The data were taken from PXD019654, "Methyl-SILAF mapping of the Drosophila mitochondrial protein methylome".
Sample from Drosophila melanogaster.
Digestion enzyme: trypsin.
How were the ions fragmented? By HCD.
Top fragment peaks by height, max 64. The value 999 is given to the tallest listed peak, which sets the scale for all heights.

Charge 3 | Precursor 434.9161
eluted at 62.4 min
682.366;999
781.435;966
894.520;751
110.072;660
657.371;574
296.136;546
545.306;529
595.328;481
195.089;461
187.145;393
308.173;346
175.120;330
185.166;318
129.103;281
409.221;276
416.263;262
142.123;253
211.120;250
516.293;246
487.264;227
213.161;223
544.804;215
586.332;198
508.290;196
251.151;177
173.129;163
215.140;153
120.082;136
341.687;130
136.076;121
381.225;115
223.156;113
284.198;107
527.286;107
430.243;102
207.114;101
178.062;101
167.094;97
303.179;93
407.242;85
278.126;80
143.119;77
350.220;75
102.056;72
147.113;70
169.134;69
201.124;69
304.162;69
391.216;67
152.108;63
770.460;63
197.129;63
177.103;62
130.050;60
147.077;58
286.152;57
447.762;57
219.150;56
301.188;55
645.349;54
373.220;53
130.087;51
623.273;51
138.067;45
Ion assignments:
* 175.12 = y1
* 303.18 = y2
* 416.26 = y3
* 545.31 = y4
* 682.37 = y5
* 341.69 = y5(2+)
* 781.44 = y6
* 894.52 = y7
* 447.76 = y7(2+)
* 516.29 = y8(2+)
* 544.80 = y9(2+)
* 595.33 = y10(2+)
* 215.14 = b2
* 409.22 = b4
* 286.15 = y2-NH3
* 197.13 = b2-H2O
* 187.15 = a2
* 381.23 = a4
* 167.09 = int GH-CO
* 185.17 = int LV-CO
* 195.09 = int GH
* 213.16 = int LV
* 223.16 = int HL-CO
* 251.15 = int HL
* 278.13 = int TGH-H2O
* 296.14 = int TGH
* 308.17 = int GHL
* 350.22 = int HLV
* 407.24 = int GHLV
* 102.06 = immonium E
* 110.07 = immonium H
Top hit: ITGHLVHELQR (confidence 99%)
Elemental formula: C57H95N19O16 | Monoisotopic mass: 1301.7204 Da | Precursor error: +4.6 ppm | Explained intensity: 70% | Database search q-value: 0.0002 | Source protein: HL08109p (Acaa, Q9VL70) | Protein positions: 363-373 | Protein's organism: Drosophila melanogaster | Observed mass: 1301.726 Da